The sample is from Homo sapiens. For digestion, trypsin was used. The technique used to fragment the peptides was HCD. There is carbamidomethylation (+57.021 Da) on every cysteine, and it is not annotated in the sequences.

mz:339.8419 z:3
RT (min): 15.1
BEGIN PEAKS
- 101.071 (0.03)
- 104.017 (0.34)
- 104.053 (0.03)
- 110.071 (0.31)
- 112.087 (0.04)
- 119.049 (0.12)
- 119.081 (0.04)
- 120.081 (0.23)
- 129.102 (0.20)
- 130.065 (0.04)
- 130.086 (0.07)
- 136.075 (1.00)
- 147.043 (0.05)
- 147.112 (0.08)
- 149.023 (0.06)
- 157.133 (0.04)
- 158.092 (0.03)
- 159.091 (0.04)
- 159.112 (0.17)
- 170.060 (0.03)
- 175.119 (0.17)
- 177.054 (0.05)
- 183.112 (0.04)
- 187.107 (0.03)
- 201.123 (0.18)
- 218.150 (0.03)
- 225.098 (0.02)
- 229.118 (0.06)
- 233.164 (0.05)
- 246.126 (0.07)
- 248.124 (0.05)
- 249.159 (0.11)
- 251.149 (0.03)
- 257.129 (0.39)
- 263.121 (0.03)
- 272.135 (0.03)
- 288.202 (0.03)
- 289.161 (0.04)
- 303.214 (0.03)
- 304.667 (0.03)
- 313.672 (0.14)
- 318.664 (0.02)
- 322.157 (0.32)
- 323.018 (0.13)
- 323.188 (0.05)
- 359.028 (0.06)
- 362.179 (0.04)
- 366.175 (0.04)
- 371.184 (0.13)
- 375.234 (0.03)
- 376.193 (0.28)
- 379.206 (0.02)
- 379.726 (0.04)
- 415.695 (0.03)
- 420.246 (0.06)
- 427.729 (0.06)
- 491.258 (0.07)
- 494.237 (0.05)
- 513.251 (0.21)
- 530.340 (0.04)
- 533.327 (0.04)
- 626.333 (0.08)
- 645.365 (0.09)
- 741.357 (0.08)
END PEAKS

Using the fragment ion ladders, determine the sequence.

The precursor sits at m/z 339.8419 with charge 3+, so the neutral mass is 1016.504 Da.

y series from the C-terminal end, starting value H2O + H+ (19.018):
y1 175.119: +156.101 = R
y2 289.161: +114.042 = N
y3 376.193: +87.032 = S
y4 513.251: +137.058 = H
y5 626.333: +113.082 = L/I
y6 741.357: +115.024 = D
Spacing between the final y ion and MH+: 276.15 = a gap, perhaps L/I + Y

These steps get as far as <276.15>DLHSNR, leaving the gaps open. Each L may be isoleucine.

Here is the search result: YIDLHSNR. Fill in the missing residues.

276.15: YI, 276.147 by calculation
Whole peptide: calculated 1016.504 Da, measured 1016.504.

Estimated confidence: confident
Assignments:
175.119: y1
289.161: y2
376.193: y3
513.251: y4
257.129: y4 2+
626.333: y5
313.672: y5 2+
741.357: y6
371.184: y6 2+
427.729: y7 2+
158.092: y1-NH3
272.135: y2-NH3
248.124: y4-H2O 2+
304.667: y5-H2O 2+
362.179: y6-H2O 2+
249.159: a2
201.123: int ID-CO
225.098: int HS
229.118: int ID
251.149: int LH
366.175: int DLH
110.071: immonium H
112.087: immonium R-NH3
136.075: immonium Y